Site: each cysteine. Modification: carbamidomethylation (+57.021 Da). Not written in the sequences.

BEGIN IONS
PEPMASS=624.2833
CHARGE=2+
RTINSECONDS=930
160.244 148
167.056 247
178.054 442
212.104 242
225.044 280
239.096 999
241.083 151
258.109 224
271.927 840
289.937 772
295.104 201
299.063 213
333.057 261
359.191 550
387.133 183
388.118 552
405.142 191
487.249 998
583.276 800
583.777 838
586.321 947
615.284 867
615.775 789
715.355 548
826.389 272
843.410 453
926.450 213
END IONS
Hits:
1. QEM[Oxidation]QEVQSSR[Label:13C(6)15N(4)]: 99%
From protein: Heterogeneous nuclear ribonucleoproteins A2/B1 (HNRNPA2B1, P22626); Observed mass: 1246.552 Da
Annotated peaks:
241.083: b2-NH3+
258.109: b2+
359.191: y3+
387.133: b3-H2O+
388.118: b3-NH3+
405.142: b3+
487.249: y4+
586.321: y5+
615.284: precursor-H2O++
615.775: precursor-NH3++
715.355: y6+
826.389: y7-NH3+
843.410: y7+
926.450: y8-CH4SO+

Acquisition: The sample: organism: Homo sapiens; hepatitis C virus; strain: Huh7.5; material: cell lysate streptavidin pull-down; extract: biotinylated proteins, streptavidin enrichment, in-gel trypsin digest. Enzyme used for proteolysis: trypsin. Instrument: Q Exactive, HCD.